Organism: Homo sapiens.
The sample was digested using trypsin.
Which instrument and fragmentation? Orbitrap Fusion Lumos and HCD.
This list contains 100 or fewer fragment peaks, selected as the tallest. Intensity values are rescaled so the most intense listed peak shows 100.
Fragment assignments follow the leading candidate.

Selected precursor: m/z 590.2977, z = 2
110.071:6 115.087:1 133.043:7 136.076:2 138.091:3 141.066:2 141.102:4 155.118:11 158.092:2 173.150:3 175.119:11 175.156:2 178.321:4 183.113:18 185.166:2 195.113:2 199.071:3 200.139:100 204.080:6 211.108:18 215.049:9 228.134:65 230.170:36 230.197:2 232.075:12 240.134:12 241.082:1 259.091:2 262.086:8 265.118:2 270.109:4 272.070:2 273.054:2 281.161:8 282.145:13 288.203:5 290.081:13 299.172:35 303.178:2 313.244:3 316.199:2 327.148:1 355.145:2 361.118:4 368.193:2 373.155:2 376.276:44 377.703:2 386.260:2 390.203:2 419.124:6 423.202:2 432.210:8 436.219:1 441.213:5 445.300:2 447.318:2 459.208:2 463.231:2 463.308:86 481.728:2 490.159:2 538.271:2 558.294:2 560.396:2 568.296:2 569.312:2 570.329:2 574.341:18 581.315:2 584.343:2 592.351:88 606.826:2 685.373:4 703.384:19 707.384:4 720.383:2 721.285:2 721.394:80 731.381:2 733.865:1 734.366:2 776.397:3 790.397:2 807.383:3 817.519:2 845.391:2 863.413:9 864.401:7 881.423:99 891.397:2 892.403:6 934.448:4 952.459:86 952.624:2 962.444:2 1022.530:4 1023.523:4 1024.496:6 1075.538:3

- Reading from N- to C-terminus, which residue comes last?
  Lysine, K.

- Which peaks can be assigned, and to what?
  376.276 (y1), 463.308 (y2), 592.351 (y3), 721.394 (y4), 881.423 (y5), 441.213 (y5++), 952.459 (y6), 228.134 (b2), 299.172 (b3), 445.300 (y2-H2O), 574.341 (y3-H2O), 703.384 (y4-H2O), 863.413 (y5-H2O), 864.401 (y5-NH3), 432.210 (y5-H2O++), 934.448 (y6-H2O), 211.108 (b2-NH3), 281.161 (b3-H2O), 282.145 (b3-NH3), 200.139 (a2), 204.080 (AC[Carbamidomethyl]-CO internal), 232.075 (AC[Carbamidomethyl] internal), 241.082 (EE-H2O internal), 259.091 (EE internal), 262.086 (C[Carbamidomethyl]E-CO internal), 272.070 (C[Carbamidomethyl]E-H2O internal), 290.081 (C[Carbamidomethyl]E internal), 361.118 (AC[Carbamidomethyl]E internal), 419.124 (C[Carbamidomethyl]EE internal), 490.159 (AC[Carbamidomethyl]EE internal), 133.043 (Imm-C(cam)), 230.170 (whole tag)

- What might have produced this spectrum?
  NLAC[Carbamidomethyl]EESK[TMT6plex] 99%

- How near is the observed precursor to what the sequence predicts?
  theoretical_mz=590.2975; error=+0.4 ppm.

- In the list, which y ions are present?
  y1, y2, y3, y4, y5 and y6.

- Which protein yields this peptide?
  Structural maintenance of chromosomes protein 2 (SMC2, O95347), residues 323 to 330.